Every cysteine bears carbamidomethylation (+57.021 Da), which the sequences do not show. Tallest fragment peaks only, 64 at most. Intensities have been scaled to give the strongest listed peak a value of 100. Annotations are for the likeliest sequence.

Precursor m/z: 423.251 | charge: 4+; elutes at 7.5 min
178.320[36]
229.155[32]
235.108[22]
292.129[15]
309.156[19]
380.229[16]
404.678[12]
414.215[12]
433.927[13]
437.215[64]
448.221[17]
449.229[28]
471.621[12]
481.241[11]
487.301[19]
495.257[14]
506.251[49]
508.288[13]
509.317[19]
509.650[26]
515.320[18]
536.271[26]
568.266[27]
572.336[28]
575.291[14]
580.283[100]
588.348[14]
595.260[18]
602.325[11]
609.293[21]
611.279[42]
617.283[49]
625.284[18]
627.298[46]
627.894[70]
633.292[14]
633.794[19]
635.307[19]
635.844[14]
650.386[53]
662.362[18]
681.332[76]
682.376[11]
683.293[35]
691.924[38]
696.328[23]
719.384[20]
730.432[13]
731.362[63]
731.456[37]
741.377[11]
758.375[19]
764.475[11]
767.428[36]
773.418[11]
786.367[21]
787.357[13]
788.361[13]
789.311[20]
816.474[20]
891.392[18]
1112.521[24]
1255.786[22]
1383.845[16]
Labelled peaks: z_9(2+) at 515.320 | z_11(2+) at 627.894 | z_12(2+) at 691.924 | b_2 at 292.129 | c_2 at 309.156 | c_3 at 437.215 | c_5 at 662.362 | c_6 at 719.384 | c_9(2+) at 508.288 | c_10(2+) at 572.336 | c_11(2+) at 650.386 | c_11(3+) at 433.927 | c_12(3+) at 471.621 | c_13(3+) at 509.317 | z_11+H at 1255.786 | z_12+H at 1383.845 | c_13(3+) isotope at 509.650
Top hit: YQQKPGKAPKRLIY, confident, 99%
Calculated monoisotopic mass: 1688.9726 Da
Bonds covered: 9 of 13
Protein's organism: Homo sapiens
Observed mass: 1688.975 Da
Order not shown by the fragments: Y1-Q2, K4-P5, K7-P9

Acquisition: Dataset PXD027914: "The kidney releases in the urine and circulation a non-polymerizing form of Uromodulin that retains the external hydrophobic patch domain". Organism(s): Homo sapiens. Experimental condition: method: Orbitrap Fusion Lumos, chymotrypsin digest, EThcD. The peptides result from digestion with chymotrypsin. Ion dissociation was performed by EThcD.